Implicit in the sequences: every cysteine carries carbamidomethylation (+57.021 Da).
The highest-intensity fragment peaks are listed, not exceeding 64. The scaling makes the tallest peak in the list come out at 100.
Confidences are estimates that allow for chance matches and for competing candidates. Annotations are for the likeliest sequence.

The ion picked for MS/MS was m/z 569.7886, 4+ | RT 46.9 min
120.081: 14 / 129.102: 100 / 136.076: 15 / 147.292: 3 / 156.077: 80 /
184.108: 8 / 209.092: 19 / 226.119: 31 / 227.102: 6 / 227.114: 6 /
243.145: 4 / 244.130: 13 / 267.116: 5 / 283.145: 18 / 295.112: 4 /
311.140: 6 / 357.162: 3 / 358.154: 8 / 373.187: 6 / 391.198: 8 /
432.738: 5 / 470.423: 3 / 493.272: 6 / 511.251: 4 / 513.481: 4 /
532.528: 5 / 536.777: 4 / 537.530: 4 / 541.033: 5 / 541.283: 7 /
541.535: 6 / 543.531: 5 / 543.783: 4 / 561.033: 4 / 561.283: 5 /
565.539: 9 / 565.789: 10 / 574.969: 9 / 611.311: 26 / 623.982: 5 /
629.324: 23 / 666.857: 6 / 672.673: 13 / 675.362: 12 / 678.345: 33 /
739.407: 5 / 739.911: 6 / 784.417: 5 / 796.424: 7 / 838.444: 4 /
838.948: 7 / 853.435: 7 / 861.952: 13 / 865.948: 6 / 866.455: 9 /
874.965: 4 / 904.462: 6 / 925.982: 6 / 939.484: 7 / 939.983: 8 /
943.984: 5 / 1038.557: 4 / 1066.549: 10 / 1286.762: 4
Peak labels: y1 +H (156.08) | y2 +A (227.11) | y3 +M (358.15) | y8++ (511.25) | y10++ +SL (611.31) | y11++ +K (675.36) | y12++ +K (739.41) | y12+++ (493.27) | y13++ +N (796.42) | y14++ +M (861.95) | y14+++ (574.97) | y15+++ +Y (629.32) | y16+++ +F (678.35) | y17++++ +K (541.03) | b2 +DK (244.13) | b3 +F (391.20) | y14-NH3++ (853.44) | b2-H2O (226.12) | b2-NH3 (227.10) | b3-H2O (373.19) | precursor-NH3++++ (565.54) | int(NK) (243.15) | int(YM-CO) (267.12) | int(FY-CO) (283.15) | int(YM) (295.11) | int(FY) (311.14) | immonium F (120.08) | immonium Y (136.08) | y17++++ iso1 (541.28) | y17++++ iso2 (541.54) | precursor-NH3++++ iso1 (565.79) | y12++ iso1 (739.91)
Rank 1: DKFYMNKKSLQRHIEMAH (very strong, 99%)
Mods: none | Formula: C100H158N30O27S2 | Calculated monoisotopic mass: 2275.1354 Da | Intensity explained: 59% | Cleavages seen: 12 of 17 | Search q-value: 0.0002 | Source protein: Zinc finger protein Xfin-like (LOC113504581, A0A7E5WRG6) | Residues: 1577-1594 | Organism: Trichoplusia ni | Order taken from the database: S9-L10, Q11-E15

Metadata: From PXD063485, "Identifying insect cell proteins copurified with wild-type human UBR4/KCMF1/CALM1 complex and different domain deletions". Sample organism: Trichoplusia ni. Sample details: strain: High Five cells; material: purified recombinant human UBR4/KCMF1/CALM1 complex with copurified insect proteins; extract: HisTrap affinity and size-exclusion purification. The digesting enzyme was Asp-N. These are HCD spectra acquired on Orbitrap Exploris 480.